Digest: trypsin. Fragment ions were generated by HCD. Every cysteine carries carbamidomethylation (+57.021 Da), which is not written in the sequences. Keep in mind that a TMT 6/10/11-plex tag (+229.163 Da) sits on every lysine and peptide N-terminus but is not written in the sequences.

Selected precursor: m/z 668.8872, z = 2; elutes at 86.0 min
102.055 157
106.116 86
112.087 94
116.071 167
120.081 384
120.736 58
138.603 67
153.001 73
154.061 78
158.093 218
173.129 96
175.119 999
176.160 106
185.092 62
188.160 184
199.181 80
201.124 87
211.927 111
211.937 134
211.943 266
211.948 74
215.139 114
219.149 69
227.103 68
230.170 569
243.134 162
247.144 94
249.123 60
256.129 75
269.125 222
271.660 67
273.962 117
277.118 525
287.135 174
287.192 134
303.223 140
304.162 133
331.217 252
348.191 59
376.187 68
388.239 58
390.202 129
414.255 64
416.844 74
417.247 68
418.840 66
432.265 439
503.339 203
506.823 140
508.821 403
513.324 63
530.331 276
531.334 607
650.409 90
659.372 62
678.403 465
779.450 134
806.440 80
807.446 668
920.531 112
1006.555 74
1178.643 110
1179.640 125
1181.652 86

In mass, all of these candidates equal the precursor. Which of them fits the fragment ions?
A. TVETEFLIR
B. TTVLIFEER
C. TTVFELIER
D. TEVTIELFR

Answer: C, TTVFELIER. Matched b and y ions per candidate: 3 for A, 7 for B, 13 for C and 3 for D.

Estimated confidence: 0.99
Assigned peaks: 175.119 = y1, 807.446 = b5, 531.334 = b3, 230.170 = cleaved tag, 277.118 = FE internal, 678.403 = b4, 432.265 = b2, 120.081 = imm(F), 530.331 = y4, 331.217 = b1, 158.093 = y1-NH3, 503.339 = a3, 287.135 = y2-NH3, 243.134 = EL internal, 102.055 = imm(E), 303.223 = a1, 779.450 = a5, 304.162 = y2, 390.202 = FEL internal, 215.139 = EL-CO internal, 920.531 = b6, 173.129 = TV-CO internal, 247.144 = VF internal, 112.087 = imm(R-NH3), 650.409 = a4, 201.124 = TV internal, 806.440 = y6, 1006.555 = y8, 219.149 = VF-CO internal, 376.187 = VFE internal, 417.247 = y3, 414.255 = b2-H2O, 513.324 = b3-H2O, 659.372 = y5, 249.123 = FE-CO internal, 348.191 = TVF internal